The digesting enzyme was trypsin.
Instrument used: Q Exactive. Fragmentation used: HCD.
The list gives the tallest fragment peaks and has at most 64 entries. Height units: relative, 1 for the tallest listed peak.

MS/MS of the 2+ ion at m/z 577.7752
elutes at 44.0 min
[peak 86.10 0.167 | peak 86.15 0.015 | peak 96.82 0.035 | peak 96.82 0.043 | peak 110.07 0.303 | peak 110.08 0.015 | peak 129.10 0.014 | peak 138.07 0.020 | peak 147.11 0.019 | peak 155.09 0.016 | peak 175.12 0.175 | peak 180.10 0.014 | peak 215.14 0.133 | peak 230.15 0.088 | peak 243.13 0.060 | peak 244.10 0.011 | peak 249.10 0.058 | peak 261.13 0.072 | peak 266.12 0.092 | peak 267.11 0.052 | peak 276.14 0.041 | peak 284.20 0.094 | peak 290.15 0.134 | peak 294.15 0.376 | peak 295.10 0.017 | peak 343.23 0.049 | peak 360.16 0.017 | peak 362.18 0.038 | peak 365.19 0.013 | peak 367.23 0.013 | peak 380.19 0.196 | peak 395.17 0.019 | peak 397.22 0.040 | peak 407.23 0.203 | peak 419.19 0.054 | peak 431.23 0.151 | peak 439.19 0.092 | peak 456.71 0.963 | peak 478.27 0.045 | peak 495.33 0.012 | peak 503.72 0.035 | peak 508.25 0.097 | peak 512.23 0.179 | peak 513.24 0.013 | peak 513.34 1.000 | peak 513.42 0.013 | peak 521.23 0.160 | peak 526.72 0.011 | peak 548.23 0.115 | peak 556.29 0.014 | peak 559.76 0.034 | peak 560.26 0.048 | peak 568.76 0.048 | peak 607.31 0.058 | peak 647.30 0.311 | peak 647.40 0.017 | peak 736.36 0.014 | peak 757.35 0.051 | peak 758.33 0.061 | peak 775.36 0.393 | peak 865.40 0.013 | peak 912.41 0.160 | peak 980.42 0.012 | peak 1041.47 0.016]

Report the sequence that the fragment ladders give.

A precursor at m/z 577.7752 with charge 2+ means a neutral mass of 1153.536 Da.

y ladder (C-terminus first), start = water + proton (19.018):
y1 175.12: +156.10 = R
y2 290.15: +115.03 = D
y3 419.19: +129.04 = E
y4 548.23: +129.04 = E
y5 647.30: +99.07 = V
y6 775.36: +128.06 = Q
y7 912.41: +137.05 = H
y8 1041.47: +129.06 = E
From the last y ion up to MH+: 113.07 = L/I

b fragments, read from the N-terminus, starting with one proton (1.007):
b2 243.13: +242.12 = possibly E + L/I, or K + N
b3 380.19: +137.06 = H
b4 508.25: +128.06 = Q
b5 607.31: +99.06 = V
b6 736.36: +129.05 = E
b7 865.40: +129.04 = E
b8 980.42: +115.02 = D
The gap from the last b ion to the whole peptide (MH+, less water) is 156.11, which corresponds to R

The sequence assigned to this spectrum is IEHQVEEDR, and its computed mass is 1153.536 Da. The ladders do not distinguish L from I.

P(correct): 99%
Fragment assignments: 86.10 imm L/I, 110.07 imm H, 175.12 y1, 215.14 a2, 243.13 b2, 249.10 internal EH-18, 266.12 internal HQ, 267.11 internal EH, 290.15 y2, 362.18 b3-18, 365.19 internal HQV, 380.19 b3, 395.17 internal EHQ, 419.19 y3, 456.71 y7^2, 508.25 b4, 512.23 y8-18^2, 521.23 y8^2, 548.23 y4, 568.76 p-18^2, 607.31 b5, 647.30 y5, 736.36 b6, 757.35 y6-18, 758.33 y6-17, 775.36 y6, 865.40 b7, 912.41 y7, 980.42 b8, 1041.47 y8